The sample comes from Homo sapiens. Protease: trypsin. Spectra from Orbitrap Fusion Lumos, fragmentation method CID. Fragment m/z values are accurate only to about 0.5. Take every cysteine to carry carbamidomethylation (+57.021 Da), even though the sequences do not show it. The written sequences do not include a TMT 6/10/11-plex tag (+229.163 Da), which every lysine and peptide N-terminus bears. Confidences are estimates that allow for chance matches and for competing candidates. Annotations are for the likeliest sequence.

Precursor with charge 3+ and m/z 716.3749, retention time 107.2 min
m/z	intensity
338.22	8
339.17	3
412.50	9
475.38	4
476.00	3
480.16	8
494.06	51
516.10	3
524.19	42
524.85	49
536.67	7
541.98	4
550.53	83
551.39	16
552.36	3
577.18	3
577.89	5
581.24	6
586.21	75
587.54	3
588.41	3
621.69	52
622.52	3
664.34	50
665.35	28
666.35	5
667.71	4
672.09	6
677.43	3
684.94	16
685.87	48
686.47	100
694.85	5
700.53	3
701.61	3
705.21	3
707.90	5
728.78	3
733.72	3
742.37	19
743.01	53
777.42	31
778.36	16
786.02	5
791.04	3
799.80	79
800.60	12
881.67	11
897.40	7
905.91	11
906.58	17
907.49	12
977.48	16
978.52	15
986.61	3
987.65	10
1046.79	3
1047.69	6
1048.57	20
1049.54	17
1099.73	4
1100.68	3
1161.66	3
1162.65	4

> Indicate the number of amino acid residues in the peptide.
It contains 17 residues.

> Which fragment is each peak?
y(2) +YR 338.22; y(5) +NPD 664.34; y(6) +L 777.42; y(7) +E 906.58; y(8) +A 977.48; y(9) +A 1048.57; y(9)^2+ 524.85; y(10) +L 1161.66; y(10)^2+ 581.24; b(6)^2+ 412.50; b(7) +Y 986.61; b(7)^2+ 494.06; b(8) +L 1099.73; b(8)^2+ 550.53; b(9)^2+ +A 586.21; b(10)^2+ +A 621.69; b(11)^2+ +E 685.87; b(12)^2+ +L 742.37; b(13)^2+ +N 799.80; b(15)^2+ +PD 905.91; y(5) M+1 665.35; y(6) M+1 778.36; y(7) M+1 907.49; b(8) M+1 1100.68

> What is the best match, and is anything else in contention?
HLATGNYLAAELNPDYR
Confidence: 0.99